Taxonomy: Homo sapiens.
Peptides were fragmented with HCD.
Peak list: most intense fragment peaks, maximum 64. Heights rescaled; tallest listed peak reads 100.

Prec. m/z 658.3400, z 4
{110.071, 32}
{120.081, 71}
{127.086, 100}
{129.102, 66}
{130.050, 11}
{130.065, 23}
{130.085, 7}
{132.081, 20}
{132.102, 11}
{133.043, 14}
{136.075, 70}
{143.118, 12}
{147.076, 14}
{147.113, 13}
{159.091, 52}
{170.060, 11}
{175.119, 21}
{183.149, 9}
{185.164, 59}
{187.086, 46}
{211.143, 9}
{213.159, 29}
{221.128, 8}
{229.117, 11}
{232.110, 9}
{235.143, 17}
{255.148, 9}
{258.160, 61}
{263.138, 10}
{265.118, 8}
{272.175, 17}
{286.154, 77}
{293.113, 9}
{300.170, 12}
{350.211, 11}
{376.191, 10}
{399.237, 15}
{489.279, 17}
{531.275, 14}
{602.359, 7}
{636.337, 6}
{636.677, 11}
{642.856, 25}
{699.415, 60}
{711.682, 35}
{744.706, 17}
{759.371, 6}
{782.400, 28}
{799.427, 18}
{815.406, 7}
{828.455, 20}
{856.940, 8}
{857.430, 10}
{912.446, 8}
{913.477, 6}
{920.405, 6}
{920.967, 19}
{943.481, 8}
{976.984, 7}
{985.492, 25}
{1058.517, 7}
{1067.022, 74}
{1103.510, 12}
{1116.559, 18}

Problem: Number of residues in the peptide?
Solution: Peptide length = 21 residues.

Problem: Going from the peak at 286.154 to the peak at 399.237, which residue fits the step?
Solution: Observed 113.083, residue mass 113.084, matched to leucine or isoleucine (L/I).

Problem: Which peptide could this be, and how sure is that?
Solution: VWLVYEQDRPLKC(cam)DEPILSNR
Match confidence: very strong

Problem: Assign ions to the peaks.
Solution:
175.12,y1
376.19,y3
489.28,y4
602.36,y5
699.42,y6
350.21,y6(2+)
828.46,y7
943.48,y8
1103.51,y9
799.43,y13(2+)
856.94,y14(2+)
920.97,y15(2+)
985.49,y16(2+)
1067.02,y17(2+)
711.68,y17(3+)
1116.56,y18(2+)
744.71,y18(3+)
782.40,y19(3+)
286.15,b2
399.24,b3
912.45,y15-NH3(2+)
976.98,y16-NH3(2+)
1058.52,y17-NH3(2+)
258.16,a2
183.15,internal-PL-CO
185.16,internal-LV-CO
211.14,internal-PL
213.16,internal-LV
235.14,internal-VY-CO
263.14,internal-VY
265.12,internal-YE-CO
272.18,internal-WL-CO
293.11,internal-YE
300.17,internal-WL
133.04,imm(C(cam))
136.08,imm(Y)
159.09,imm(W)